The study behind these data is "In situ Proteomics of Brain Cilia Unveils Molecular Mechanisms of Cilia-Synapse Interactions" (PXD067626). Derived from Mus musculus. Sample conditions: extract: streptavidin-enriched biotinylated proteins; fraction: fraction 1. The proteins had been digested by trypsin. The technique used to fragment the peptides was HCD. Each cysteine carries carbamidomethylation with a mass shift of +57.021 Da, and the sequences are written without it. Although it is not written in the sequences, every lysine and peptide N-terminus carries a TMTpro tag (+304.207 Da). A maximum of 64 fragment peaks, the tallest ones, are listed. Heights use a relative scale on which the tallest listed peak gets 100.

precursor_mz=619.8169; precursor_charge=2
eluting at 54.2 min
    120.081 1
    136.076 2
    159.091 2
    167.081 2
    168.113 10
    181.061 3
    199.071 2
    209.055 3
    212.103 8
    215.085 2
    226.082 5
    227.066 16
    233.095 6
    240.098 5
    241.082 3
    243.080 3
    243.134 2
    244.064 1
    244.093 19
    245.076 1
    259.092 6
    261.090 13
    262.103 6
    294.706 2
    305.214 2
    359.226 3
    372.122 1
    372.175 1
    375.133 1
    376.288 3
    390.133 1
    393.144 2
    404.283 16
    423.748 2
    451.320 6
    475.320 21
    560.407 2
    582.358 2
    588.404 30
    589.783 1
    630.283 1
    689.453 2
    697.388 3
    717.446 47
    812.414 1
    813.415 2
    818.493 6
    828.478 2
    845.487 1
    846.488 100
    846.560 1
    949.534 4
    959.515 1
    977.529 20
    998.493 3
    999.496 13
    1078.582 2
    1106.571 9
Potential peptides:
1. VALEEMEN (secure, 99%)
Modifications: only the fixed ones; Formula: C46[13C]7H88N10[15N]2O19S; Calculated monoisotopic mass: 1237.6185 Da; Precursor error: +0.6 ppm; Protein: E3 ubiquitin-protein ligase UBR4 (Ubr4, A2AN08); Organism: Mus musculus; Residues whose order the peaks leave open: none
Annotation: 262.103 y2; 393.144 y3; 404.283 b1; 475.320 b2; 588.404 b3; 717.446 b4; 846.488 b5; 977.529 b6; 1106.571 b7; 244.093 y2-H2O; 245.076 y2-NH3; 375.133 y3-H2O; 828.478 b5-H2O; 959.515 b6-H2O; 376.288 a1; 560.407 a3; 689.453 a4; 818.493 a5; 949.534 a6; 1078.582 a7; 233.095 int(EM-CO); 241.082 int(EE-H2O); 243.080 int(EM-H2O); 243.134 int(LE); 259.092 int(EE); 261.090 int(EM); 372.122 int(EEM-H2O); 372.175 int(LEE); 390.133 int(EEM); 305.214 intact tag